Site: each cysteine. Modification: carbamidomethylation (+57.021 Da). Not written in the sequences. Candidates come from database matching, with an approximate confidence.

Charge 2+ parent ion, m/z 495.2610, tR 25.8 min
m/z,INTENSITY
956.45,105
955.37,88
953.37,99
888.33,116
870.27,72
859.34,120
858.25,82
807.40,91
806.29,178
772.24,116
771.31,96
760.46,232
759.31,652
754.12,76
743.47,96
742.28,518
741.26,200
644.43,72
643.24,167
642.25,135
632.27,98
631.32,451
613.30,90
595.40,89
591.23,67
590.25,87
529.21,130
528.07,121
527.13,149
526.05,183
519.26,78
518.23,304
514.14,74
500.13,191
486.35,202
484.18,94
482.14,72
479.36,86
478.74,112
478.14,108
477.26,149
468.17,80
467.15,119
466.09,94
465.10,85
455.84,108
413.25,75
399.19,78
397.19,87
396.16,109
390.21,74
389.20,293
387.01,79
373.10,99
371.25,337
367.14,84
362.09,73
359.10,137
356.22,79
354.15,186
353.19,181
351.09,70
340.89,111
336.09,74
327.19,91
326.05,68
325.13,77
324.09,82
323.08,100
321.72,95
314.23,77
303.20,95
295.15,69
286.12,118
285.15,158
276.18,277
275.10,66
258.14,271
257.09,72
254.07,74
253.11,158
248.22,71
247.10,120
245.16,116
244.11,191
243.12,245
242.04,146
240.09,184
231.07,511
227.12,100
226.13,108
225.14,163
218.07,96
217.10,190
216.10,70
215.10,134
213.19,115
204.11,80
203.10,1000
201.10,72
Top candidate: TEQLELEK
Match probability: 0.99
Molecular formula: C42H72N10O17 | Calculated mass: 988.5077 Da | Mass error: -0.2 ppm | Explained intensity: 35% | Backbone bonds with an ion: 6 of 7 | From protein: Putative ATP-binding protein YdiF (ydiF, O05519) | Organism: Bacillus subtilis | Measured neutral mass: 988.507 Da | Residues the ladder does not order: E7-K8
Assignments: 203.10 (a2) | 231.07 (b2) | 258.14 (y2-H2O) | 276.18 (y2) | 359.10 (b3) | 371.25 (y6-H2O(2+) or y3-H2O) | 389.20 (y3) | 390.21 (y3 iso1) | 486.35 (precursor-H2O(2+)) | 518.23 (y4) | 519.26 (y4 iso1) | 613.30 (y5-H2O) | 631.32 (y5) | 632.27 (y5 iso1) | 759.31 (y6) | 760.46 (y6 iso1) | 888.33 (y7)

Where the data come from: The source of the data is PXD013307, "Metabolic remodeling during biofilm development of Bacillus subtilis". Biological source: Bacillus subtilis subsp. subtilis NCIB 3610 = ATCC 6051 = DSM 10. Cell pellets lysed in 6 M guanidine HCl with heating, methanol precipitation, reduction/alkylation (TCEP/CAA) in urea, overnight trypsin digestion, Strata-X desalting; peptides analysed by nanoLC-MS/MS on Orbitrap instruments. Experimental condition: strain: NCIB 3610; material: pellicle biofilm cells; time: 28 h. Proteolysis: trypsin. Acquired with HCD fragmentation. Low-resolution MS/MS; allow 0.5 m/z on fragment masses.